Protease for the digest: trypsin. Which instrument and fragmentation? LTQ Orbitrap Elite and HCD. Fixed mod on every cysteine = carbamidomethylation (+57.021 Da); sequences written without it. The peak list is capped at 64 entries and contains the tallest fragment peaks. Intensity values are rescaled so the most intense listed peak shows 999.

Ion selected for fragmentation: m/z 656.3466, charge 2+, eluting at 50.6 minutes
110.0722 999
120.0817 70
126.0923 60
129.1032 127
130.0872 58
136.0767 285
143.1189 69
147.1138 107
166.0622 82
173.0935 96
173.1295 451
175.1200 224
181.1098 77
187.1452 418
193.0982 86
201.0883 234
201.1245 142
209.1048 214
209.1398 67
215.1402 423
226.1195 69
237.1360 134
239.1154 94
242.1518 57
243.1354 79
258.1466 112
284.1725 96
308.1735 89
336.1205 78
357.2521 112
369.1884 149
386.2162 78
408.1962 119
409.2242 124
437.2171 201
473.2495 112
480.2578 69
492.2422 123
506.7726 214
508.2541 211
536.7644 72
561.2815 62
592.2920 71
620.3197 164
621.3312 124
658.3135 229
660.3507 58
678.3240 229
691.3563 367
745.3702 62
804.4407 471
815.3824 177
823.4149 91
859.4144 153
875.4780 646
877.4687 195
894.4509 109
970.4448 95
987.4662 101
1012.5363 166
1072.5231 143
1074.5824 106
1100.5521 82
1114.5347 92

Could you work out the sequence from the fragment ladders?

The precursor has m/z 656.3466 and charge 2+, which gives a neutral mass of 1310.679 Da.

y ions read from the C-terminal end; the starting point is water plus a proton (19.018):
y1 175.1200: +156.1022 = R
y3 386.2162: +211.0962 = a gap consistent with N + P
y4 473.2495: +87.0333 = S
y5 620.3197: +147.0702 = F
y6 691.3563: +71.0366 = A
y7 804.4407: +113.0844 = L/I
y8 875.4780: +71.0373 = A
y9 1012.5363: +137.0583 = H
From the last y ion to the intact peptide (MH+): 299.15 = a gap consistent with L/I + W

b-ion series, N-terminus onward, starting at 1.007 (a proton):
b2 201.0883: +200.0810 = a gap consistent with A + E
b4 437.2171: +236.1288 = a gap consistent with H + V
b5 508.2541: +71.0370 = A

From b 201.0883, y 1012.5363 and the neutral mass: 99.07 = V

That gives <gap 200.0810>VHALAFS<gap 211.0962>R; these steps do not settle the rest. L stands for leucine or isoleucine, which have the same mass.

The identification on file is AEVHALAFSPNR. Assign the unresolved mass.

AE accounts for the 200.0810 gap (calc. 200.080).
PN accounts for the 211.0962 gap (calc. 211.096).
Total: 1310.673 Da calculated, 1310.679 Da from the precursor.

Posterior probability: 0.99
Marked peaks:
ion	m/z
imm(H)	110.0722
y8	875.4780
y7	804.4407
y6	691.3563
b2	201.0883
y1	175.1200
y9++	506.7726
int. HA	209.1048
b5	508.2541
b4	437.2171
y9	1012.5363
y5	620.3197
y3-NH3	369.1884
int. VH	237.1360
a4	409.2242
y4	473.2495
a2	173.0935
int. VHA	308.1735
y3	386.2162
int. HA-CO	181.1098
imm(F)	120.0817
a5	480.2578
int. VH-CO	209.1398